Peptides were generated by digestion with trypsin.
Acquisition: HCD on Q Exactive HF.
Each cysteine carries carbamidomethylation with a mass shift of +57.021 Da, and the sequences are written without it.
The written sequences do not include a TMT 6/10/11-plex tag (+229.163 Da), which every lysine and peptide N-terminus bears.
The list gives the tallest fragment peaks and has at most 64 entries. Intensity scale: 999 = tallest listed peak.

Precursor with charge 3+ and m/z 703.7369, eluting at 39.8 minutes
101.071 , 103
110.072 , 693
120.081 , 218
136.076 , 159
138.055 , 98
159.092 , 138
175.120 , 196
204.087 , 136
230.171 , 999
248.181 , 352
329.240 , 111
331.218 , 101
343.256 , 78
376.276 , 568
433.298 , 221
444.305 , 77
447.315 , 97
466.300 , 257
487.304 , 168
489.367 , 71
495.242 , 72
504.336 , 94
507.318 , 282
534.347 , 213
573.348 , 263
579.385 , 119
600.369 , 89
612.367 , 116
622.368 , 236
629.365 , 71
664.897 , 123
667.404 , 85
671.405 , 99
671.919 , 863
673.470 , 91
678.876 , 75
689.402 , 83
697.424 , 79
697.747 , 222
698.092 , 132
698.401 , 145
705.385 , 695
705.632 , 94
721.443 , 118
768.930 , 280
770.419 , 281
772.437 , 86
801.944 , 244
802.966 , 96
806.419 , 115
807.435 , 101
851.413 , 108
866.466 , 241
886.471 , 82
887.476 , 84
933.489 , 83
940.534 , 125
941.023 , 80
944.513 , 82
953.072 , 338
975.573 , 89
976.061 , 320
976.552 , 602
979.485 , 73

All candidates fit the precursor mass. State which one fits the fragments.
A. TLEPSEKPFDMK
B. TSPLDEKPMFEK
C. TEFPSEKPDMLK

(A)
Looking at matched b and y ions, we get 11 for A, 2 for B and 3 for C.

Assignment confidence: 99%
Ions assigned:
intact tag 230.171
y1 376.276
y2 507.318
y9++ 768.930
b3 573.348
b10++ 801.944
y5 866.466
b7++ 622.368
imm(F) 120.081
y6++ 612.367
b1 331.218
b6 isotope 887.476
b6 886.471
b2 444.305